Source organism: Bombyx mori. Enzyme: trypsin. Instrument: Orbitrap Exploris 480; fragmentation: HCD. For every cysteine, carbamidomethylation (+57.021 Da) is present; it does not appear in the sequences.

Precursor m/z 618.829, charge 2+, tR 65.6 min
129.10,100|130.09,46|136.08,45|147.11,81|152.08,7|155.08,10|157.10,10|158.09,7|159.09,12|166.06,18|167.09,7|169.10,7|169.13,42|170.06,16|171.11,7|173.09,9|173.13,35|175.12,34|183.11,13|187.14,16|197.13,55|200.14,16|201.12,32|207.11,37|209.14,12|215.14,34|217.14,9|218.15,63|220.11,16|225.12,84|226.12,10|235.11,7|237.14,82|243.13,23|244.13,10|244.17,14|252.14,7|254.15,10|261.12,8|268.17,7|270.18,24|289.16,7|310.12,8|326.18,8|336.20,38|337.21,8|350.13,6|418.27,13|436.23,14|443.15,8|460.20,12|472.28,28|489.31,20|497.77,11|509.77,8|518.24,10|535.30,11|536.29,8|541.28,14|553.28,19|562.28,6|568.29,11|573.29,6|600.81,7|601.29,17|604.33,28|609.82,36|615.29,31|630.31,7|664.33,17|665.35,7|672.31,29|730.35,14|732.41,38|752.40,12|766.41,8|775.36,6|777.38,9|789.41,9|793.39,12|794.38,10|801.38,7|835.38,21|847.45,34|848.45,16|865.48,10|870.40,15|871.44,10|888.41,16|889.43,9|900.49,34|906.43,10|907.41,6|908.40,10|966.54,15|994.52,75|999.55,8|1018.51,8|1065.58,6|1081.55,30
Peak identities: 129.10 is y1-H2O | 130.09 is y1-NH3 | 147.11 is y1 | 200.14 is y2-H2O | 201.12 is y2-NH3 | 215.14 is a2 | 218.15 is y2 | 225.12 is b2-H2O | 243.13 is b2 | 350.13 is internal SFD | 418.27 is y4 | 472.28 is y5-NH3 | 489.31 is y5 | 497.77 is y9^2+ | 541.28 is y10^2+ | 604.33 is y6 | 609.82 is precursor-H2O^2+ | 730.35 is b6-H2O | 801.38 is b7-H2O | 847.45 is y8 | 888.41 is b8-H2O | 906.43 is b8 | 994.52 is y9 | 1081.55 is y10
ID: [Acetyl]-LSFDKDASIAK
Confidence: highly likely
Next best: none
Mods: acetylation on the N-terminus
Elemental formula: C55H89N13O19
Intensity explained: 41%
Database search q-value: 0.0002
From protein: Transaldolase (Q1HPK3)
Taxon: Bombyx mori
Precursor neutral mass: 1235.643 Da
Order taken from the database: D4-K5